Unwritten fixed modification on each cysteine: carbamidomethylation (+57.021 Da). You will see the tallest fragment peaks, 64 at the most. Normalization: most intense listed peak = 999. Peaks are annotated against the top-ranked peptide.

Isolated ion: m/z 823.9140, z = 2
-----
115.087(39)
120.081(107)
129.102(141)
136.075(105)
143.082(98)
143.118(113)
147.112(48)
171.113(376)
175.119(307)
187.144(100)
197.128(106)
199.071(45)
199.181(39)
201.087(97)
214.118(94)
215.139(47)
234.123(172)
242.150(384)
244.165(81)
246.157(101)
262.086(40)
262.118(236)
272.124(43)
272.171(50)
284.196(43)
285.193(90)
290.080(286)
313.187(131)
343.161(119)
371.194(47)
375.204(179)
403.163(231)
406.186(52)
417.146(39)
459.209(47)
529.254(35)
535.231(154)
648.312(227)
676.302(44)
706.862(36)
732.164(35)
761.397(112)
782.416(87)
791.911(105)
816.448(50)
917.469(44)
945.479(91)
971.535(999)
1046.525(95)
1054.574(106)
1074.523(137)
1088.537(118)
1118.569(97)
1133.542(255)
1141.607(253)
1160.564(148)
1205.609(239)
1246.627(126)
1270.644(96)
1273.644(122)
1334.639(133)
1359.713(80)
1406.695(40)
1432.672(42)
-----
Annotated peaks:
  175.119 y1 +R
  246.157 y2 +A
  406.186 y3 +C
  535.231 y4 +E
  648.312 y5 +L
  761.397 y6 +L
  971.535 y8 +PL
  1118.569 y9 +M(ox)
  1205.609 y10 +S
  1334.639 y11 +E
  171.113 b2 +VA
  242.150 b3 +A
  313.187 b4 +A
  676.302 b7 +ESM(ox)
  1054.574 y9-64
  1141.607 y10-64
  1270.644 y11-64
  143.118 a2
  285.193 a4
  791.911 parent-64^2
  115.087 internal AA-28
  143.082 internal AA
  201.087 internal AE
  214.118 internal AAA
  262.086 internal EC-28
  272.124 internal AAE
  290.080 internal EC
  343.161 internal AAAE
  403.163 internal LEC
Sequence: VAAAESM(ox)PLLLECAR, secure, 99%
Modified residues: oxidation on M7; Chemical formula: C69H119N19O23S2; Theoretical neutral mass: 1645.8168 Da; Cleavages seen: 12 of 14; From protein: Importin-5 (IPO5, O00410); Position in protein: 721-735; Protein's organism: Homo sapiens; Neutral mass: 1645.813 Da; Order not fixed by the main ion series: V1-A2, P8-L9

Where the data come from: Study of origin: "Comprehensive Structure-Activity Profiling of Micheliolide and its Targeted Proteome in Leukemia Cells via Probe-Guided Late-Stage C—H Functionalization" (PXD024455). Sample source (organism): Homo sapiens. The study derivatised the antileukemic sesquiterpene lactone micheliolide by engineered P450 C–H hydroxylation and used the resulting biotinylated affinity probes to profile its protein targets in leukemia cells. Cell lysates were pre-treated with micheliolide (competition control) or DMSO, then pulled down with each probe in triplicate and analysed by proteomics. The sample: strain: M9-ENL1; material: cell lysate; extract: neutravidin pull-down with biotinylated micheliolide probe. Proteins were digested with trypsin. Tandem mass spectra were obtained on Q Exactive Plus by means of HCD fragmentation.